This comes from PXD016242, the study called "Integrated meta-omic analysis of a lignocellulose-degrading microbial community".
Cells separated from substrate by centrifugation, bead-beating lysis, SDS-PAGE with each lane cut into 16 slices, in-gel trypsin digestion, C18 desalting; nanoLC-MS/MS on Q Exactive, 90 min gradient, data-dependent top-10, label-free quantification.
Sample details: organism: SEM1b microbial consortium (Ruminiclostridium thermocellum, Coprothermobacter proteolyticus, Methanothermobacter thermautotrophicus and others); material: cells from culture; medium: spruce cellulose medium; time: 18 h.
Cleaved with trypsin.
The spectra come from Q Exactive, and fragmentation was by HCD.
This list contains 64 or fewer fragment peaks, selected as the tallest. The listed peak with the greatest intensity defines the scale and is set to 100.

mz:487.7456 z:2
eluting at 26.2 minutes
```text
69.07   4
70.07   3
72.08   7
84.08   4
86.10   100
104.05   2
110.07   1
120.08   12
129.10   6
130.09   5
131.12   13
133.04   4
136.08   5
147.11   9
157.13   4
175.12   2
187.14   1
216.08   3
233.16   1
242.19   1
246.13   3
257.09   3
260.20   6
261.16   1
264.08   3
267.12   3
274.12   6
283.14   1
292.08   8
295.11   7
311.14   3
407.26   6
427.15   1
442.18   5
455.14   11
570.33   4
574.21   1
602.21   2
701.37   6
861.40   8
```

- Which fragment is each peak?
  147.11: y1 +K
260.20: y2 +L
407.26: y3 +F
570.33: y4 +Y
701.37: y5 +M
861.40: y6 +C(+57.02)
274.12: b2 +IC(+57.02)
129.10: y1-18
130.09: y1-17
242.19: y2-18
246.13: a2
233.16: FL-28 internal
261.16: FL internal
264.08: C(+57.02)M-28 internal
267.12: MY-28 internal
283.14: YF-28 internal
292.08: C(+57.02)M internal
295.11: MY internal
311.14: YF internal
442.18: MYF internal
455.14: C(+57.02)MY internal
602.21: C(+57.02)MYF internal
84.08: imm K-17
86.10: imm L/I
104.05: imm M
120.08: imm F
133.04: imm C(cam)
136.08: imm Y

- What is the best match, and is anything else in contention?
  IC(+57.02)MYFLK (very strong)

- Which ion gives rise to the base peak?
  m/z 86.10 is identified as imm L/I, representing the immonium ion of leucine or isoleucine.

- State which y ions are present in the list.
  y1, y2, y3, y4, y5 and y6.

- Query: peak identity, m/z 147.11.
  m/z 147.11 is assigned as y1, that is, the last residue (K), charge 1+.